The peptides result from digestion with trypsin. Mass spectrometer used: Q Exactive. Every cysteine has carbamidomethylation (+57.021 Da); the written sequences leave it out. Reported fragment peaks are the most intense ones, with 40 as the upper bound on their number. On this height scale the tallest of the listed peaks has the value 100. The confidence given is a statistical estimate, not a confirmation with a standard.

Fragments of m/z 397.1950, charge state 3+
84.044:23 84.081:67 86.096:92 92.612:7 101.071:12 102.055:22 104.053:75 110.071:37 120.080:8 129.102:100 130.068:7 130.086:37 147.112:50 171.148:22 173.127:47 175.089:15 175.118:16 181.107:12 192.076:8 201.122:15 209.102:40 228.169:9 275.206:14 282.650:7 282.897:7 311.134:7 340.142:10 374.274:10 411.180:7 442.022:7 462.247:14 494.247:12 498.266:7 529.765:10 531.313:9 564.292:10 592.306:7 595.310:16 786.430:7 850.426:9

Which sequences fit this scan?
MAHAM[Oxidation]EEVKK [secure]

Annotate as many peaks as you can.
84.044  imm(E-H2O)
84.081  imm(K-NH3)
102.055  imm(E)
104.053  imm(M)
110.071  imm(H)
129.102  y1-H2O+
130.086  y1-NH3+
147.112  y1+
175.089  a2+
275.206  y2+
340.142  b3+
374.274  y3+
411.180  b4+
462.247  y8-CH4SO++
494.247  y8++
529.765  y9++
786.430  y7-CH4SO+
850.426  y7+

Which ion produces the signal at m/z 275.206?
The annotation at m/z 275.206 is y2+, which stands for the last 2 residues (KK), charge 1+.

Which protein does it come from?
KH domain-containing, RNA-binding, signal transduction-associated protein 1 (KHDRBS1, A0A671XDZ3), residues 173 to 182.